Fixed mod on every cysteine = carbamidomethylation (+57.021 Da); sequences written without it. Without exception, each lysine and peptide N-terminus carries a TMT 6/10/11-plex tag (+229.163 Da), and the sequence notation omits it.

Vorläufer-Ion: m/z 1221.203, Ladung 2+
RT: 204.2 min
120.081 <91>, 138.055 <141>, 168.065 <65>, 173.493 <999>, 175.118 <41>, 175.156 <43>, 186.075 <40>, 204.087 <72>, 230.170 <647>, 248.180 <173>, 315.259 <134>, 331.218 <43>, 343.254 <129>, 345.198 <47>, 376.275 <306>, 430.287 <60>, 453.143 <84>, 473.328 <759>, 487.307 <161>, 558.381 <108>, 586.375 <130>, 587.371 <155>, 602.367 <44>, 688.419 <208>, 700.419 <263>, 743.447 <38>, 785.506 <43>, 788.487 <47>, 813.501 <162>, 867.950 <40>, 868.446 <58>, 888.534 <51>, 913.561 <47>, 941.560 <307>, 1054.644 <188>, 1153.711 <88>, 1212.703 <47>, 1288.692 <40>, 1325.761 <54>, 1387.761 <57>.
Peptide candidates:
1. LSGVNIQIVGDDLTVTNPK, high
Modifications: only the fixed ones | Chemical formula: C102[13C]8H187N25[15N]2O34 | Theoretical neutral mass: 2440.3943 Da | Matched intensity: 66% | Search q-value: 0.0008 | Termini: one end was not made by the enzyme | Order not fixed by the main ion series: G10-D11, D12-L13, T14-V15
Fragment annotation: [(473.328, "y2"), (230.170, "whole tag"), (941.560, "b7"), (376.275, "y1"), (700.419, "b5"), (688.419, "y4"), (1054.644, "b8"), (813.501, "b6"), (487.307, "b3"), (587.371, "y3"), (315.259, "a1"), (586.375, "b4"), (343.254, "b1"), (558.381, "a4"), (1153.711, "b9"), (430.287, "b2"), (1387.761, "y11"), (1325.761, "b11"), (888.534, "y6"), (913.561, "a7"), (785.506, "a6"), (1288.692, "y10")]

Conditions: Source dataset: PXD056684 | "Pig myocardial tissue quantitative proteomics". Taxon: Sus scrofa domesticus. Sample details: strain: Large White; material: myocardial tissue. The peptides come from proteins digested with trypsin. Instrument and fragmentation method: Orbitrap Fusion, HCD.